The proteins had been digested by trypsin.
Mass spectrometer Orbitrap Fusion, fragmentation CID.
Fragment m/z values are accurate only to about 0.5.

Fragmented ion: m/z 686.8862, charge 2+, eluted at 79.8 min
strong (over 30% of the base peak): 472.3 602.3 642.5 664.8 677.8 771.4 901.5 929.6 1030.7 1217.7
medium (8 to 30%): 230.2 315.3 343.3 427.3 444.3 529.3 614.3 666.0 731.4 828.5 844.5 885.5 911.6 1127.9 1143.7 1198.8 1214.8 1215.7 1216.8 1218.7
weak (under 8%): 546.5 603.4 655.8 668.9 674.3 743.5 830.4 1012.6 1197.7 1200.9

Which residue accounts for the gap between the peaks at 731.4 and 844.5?
A difference of 113.1 is observed; it matches leucine or isoleucine (L/I), residue mass 113.1.

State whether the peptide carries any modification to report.
Yes. Modification list: a TMT 6/10/11-plex tag on the N-terminus.

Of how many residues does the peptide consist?
Number of residues: 11.

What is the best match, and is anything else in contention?
1) [+229.1629]-LEGLEGTPTAR, confident

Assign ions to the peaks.
602.3 y6, 731.4 y7 +E, 844.5 y8 +L, 901.5 y9 +G, 1030.7 y10 +E, 343.3 b1 +[+229.1629]-L, 472.3 b2 +E, 529.3 b3 +G, 642.5 b4 +L, 771.4 b5 +E, 828.5 b6 +G, 929.6 b7 +T, 1127.9 b9 +PT, 1198.8 b10 +A, 427.3 y4-NH3, 1012.6 y10-H2O, 911.6 b7-H2O, 315.3 a1, 614.3 a4, 743.5 a5, 444.3 y4 or a2, 677.8 precursor-H2O++, 603.4 y6 isotope

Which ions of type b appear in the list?
b1, b2, b3, b4, b5, b6, b7, b9 and b10.

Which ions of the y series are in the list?
y6, y7, y8, y9 and y10.

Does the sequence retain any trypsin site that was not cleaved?
Zero.

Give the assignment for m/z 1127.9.
The peak at m/z 1127.9 is assigned to b9, which represents the first 9 residues (LEGLEGTPT), charge 1+.